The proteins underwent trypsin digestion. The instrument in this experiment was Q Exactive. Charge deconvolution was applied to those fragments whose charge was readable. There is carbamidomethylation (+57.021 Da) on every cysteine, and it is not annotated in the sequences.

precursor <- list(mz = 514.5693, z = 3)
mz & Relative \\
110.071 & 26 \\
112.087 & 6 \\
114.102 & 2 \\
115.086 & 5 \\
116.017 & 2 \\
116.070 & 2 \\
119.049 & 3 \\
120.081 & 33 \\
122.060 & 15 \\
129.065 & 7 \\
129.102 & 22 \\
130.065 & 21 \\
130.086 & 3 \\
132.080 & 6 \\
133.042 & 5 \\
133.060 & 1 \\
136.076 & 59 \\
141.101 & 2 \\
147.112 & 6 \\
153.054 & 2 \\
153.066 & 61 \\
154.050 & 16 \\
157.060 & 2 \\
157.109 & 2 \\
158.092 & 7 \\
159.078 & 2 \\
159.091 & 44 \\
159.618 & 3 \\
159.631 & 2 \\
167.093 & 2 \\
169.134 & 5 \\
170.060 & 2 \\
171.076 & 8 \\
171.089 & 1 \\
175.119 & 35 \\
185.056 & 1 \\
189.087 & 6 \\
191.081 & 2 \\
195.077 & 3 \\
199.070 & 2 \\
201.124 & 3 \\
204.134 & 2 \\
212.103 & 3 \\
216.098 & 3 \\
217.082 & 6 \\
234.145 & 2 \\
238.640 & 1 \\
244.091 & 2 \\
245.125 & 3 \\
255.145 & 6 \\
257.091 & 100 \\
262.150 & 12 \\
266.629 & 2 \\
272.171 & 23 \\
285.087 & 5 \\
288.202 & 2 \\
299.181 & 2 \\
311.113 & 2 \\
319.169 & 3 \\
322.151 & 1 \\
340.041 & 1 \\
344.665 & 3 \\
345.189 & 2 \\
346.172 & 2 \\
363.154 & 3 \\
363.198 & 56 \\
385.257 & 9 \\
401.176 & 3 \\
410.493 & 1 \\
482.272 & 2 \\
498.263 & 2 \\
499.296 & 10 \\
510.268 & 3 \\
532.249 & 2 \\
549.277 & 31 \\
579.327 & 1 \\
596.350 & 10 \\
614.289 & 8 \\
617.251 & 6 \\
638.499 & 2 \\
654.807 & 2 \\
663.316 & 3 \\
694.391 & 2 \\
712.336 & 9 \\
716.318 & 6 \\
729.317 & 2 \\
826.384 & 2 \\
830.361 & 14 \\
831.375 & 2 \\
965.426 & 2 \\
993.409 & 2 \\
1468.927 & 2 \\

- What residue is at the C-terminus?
  Arginine, i.e. R.

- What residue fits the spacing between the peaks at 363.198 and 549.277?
  Delta = 186.079; match: tryptophan (W) (residue mass 186.079).

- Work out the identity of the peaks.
  175.12 → y1 +R
262.15 → y2 +S
363.20 → y3 +T
549.28 → y4 +W
712.34 → y5 +Y
826.38 → y6 +N
663.32 → y10++
217.08 → b2 +TD
617.25 → b5 +ERD
716.32 → b6 +V
830.36 → b7 +N
157.11 → y1-H2O
158.09 → y1-NH3
245.13 → y2-NH3
345.19 → y3-H2O
346.17 → y3-NH3
532.25 → y4-NH3
266.63 → y4-NH3++
654.81 → y10-NH3++
199.07 → b2-H2O
189.09 → a2
401.18 → internal-DER
112.09 → Imm-R-NH3
136.08 → Imm-Y
159.09 → Imm-W

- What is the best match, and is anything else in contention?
  1. TDERDVNYWTSR: 0.99

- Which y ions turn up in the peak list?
  y1, y2, y3, y4, y5, y6 and y10.